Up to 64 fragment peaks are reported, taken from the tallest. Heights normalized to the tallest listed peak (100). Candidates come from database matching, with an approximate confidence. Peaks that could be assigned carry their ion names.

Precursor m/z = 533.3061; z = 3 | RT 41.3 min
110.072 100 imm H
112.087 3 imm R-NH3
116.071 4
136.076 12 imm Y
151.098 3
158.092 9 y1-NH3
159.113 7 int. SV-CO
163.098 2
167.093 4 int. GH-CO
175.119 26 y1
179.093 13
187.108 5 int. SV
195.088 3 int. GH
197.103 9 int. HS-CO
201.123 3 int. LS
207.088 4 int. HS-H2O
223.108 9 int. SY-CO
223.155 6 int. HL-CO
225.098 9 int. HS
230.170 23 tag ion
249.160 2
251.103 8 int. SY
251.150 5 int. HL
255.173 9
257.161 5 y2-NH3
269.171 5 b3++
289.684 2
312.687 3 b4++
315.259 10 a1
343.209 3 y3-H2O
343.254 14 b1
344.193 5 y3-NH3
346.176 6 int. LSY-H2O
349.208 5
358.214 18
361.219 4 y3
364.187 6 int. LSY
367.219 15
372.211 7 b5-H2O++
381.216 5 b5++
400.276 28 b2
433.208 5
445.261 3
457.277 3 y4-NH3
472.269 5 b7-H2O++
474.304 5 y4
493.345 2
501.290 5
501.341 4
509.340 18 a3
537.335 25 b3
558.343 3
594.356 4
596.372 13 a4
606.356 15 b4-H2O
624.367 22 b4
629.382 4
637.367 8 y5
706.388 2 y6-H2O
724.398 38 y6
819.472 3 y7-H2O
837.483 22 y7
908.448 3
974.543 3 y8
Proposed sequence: [TMT6plex]-LGHSHLSYLSVR
Confidence in the match: high
Alternatives: none
Formula: C69[13C]4H117N20[15N]O19
Calculated monoisotopic mass: 1596.8939 Da
Backbone bonds with an ion: 10 of 11
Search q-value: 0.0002
Protein match: Galectin-2 (LGALS2, P05162)
Protein positions: 109-120
Precursor neutral mass: 1596.896 Da
Order not fixed by the main ion series: S10-V11

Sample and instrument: The sample material stems from Homo sapiens. Recorded for this sample: run type: fraction series; material: cells; fraction: 8. Protein cleavage by trypsin. Fragment spectra were generated by HCD and measured on Q Exactive HF.